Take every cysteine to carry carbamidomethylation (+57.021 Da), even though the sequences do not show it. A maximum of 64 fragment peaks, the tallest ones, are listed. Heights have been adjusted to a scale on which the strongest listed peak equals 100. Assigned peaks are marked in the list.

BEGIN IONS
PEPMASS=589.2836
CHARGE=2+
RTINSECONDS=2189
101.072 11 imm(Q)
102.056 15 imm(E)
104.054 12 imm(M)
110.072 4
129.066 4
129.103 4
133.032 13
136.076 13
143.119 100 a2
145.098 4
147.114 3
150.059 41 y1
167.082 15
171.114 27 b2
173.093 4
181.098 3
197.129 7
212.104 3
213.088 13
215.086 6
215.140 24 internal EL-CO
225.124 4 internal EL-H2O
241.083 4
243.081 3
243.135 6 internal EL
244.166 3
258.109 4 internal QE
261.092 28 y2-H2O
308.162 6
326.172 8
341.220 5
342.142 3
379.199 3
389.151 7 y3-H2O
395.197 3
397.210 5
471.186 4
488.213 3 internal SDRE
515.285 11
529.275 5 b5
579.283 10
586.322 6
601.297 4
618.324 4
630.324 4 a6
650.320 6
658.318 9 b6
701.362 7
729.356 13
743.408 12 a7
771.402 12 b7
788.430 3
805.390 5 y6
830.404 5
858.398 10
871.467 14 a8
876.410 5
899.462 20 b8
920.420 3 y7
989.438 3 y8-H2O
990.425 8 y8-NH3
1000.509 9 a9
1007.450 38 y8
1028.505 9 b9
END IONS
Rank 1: AVSDRELQEM
Estimated probability: 99%
Calculated mass: 1176.5445 Da
Mass error: +6.9 ppm
Cleavages seen: 8 of 9
Source protein: Clusterin (CLU, Q29482)
Organism: Equus caballus
Observed mass: 1176.553 Da
Termini: one end was not made by the enzyme
Order not shown by the fragments: A1-V2

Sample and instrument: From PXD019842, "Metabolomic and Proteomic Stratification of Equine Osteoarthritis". This sample is of Equus caballus origin. The sample: material: synovial fluid; extract: ProteoMiner depleted. Digest: trypsin. Tandem mass spectra were obtained on Q Exactive.